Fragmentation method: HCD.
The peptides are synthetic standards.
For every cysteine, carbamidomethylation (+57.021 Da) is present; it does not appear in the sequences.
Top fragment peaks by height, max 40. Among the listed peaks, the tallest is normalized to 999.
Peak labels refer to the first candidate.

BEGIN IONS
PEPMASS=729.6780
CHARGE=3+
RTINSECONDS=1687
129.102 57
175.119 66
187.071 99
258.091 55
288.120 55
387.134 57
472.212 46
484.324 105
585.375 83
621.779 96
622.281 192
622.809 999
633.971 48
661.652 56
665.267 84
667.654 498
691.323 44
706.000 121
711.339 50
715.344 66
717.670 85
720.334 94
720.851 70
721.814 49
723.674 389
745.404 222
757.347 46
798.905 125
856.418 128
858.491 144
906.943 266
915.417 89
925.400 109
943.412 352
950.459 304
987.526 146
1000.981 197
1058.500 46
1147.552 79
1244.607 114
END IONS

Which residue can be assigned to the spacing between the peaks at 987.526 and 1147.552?
The gap equals 160.026 and corresponds to cysteine (C) with carbamidomethylation, which has a residue mass of 160.031.

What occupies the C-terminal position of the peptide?
R = arginine.

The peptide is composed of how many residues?
Number of residues: 19.

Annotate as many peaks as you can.
y1 at 175.119 | y4 at 484.324 | y5 at 585.375 | y6 at 745.404 | y7 at 858.491 | y8 at 987.526 | y9 at 1147.552 | y10 at 1244.607 | y10++ at 622.809 | y13++ at 798.905 | y14++ at 856.418 | y15++ at 906.943 | y16++ at 950.459 | y16+++ at 633.971 | y17++ at 1000.981 | y17+++ at 667.654 | y18++ at 1058.500 | y18+++ at 706.000 | b2 at 187.071 | b3 at 288.120 | b9 at 943.412 | b9++ at 472.212 | b12++ at 665.267 | b13++ at 721.814 | b9-H2O at 925.400 | a9 at 915.417 | precursor-H2O+++ at 723.674 | internal PC at 258.091 | internal PCE at 387.134

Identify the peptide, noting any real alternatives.
ADTSTDKSHPCEICTPVLR (prob. 0.99)